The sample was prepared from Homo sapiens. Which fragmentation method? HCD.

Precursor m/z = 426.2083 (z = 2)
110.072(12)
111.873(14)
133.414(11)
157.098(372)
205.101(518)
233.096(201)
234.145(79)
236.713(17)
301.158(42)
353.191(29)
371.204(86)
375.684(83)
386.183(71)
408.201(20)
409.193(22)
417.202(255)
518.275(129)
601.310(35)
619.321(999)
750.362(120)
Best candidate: TMTFHSK
Certainty: 0.99
Mods: none
Molecular formula: C37H58N10O11S
Calculated monoisotopic mass: 850.4007 Da
Precursor mass error: +1.6 ppm
Backbone bonds with an ion: 5 of 6
Protein match: Cysteine dioxygenase type 1 (CDO1, Q16878)
Organism: Homo sapiens
Measured neutral mass: 850.402 Da
Order not shown by the fragments: S6-K7
Fragment assignments: y5 (619.321) | a2 (205.101) | p-H2O++ (417.202) | b2 (233.096) | y4 (518.275) | y6 (750.362) | y3 (371.204) | y6++ (375.684) | y2 (234.145) | internal TFH (386.183) | y5-H2O++ (301.158) | y5-H2O (601.310) | y3-H2O (353.191) | immonium H (110.072)